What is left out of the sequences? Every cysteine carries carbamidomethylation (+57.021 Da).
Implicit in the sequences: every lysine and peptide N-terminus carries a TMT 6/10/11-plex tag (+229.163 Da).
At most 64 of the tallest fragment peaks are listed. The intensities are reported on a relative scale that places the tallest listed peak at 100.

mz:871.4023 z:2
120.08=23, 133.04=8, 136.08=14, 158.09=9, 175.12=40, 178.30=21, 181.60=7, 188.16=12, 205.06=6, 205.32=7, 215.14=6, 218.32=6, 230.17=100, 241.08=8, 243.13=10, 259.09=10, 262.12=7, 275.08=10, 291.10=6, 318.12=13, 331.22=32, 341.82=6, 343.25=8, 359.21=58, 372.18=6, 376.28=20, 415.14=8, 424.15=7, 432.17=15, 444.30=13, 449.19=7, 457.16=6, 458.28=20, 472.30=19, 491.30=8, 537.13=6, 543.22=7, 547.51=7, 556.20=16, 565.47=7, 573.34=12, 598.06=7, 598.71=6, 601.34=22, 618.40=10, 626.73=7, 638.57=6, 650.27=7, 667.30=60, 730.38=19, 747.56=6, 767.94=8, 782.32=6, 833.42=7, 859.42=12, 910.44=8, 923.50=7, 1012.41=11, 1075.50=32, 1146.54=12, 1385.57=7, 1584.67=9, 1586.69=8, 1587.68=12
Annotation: 175.12 is y1 +R; 449.19 is y3 +NC; 667.30 is y5 +AF; 782.32 is y6 +N[Deamidated]; 1012.41 is y8 +ET; 359.21 is b1 +E; 472.30 is b2 +L; 601.34 is b3 +E; 730.38 is b4 +E; 859.42 is b5 +E; 1075.50 is b7 +TN[Deamidated]; 1146.54 is b8 +A; 158.09 is y1-NH3; 318.12 is y2-NH3; 432.17 is y3-NH3; 650.27 is y5-NH3; 331.22 is a1; 444.30 is a2; 573.34 is a3; 215.14 is internal-LE-CO; 241.08 is internal-EE-H2O; 243.13 is internal-LE; 259.09 is internal-EE; 262.12 is internal-FN; 275.08 is internal-NC; 372.18 is internal-LEE; 120.08 is imm(F); 133.04 is imm(C(cam)); 230.17 is intact tag
Likeliest peptide: ELEEETN[Deamidated]AFNCR
Match probability: 0.99
Close rivals: none close
Molecular formula: C69[13C]4H113N18[15N]O28S; Calculated mass: 1740.7828 Da; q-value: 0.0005; Protein match: Septin-8 (Septin8, Q8CHH9); Residues: 390-401; Organism: Mus musculus; Residues whose order the peaks leave open: N10-C11

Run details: Species: Mus musculus. Enzyme: trypsin. Acquisition instrument: Orbitrap Fusion Lumos.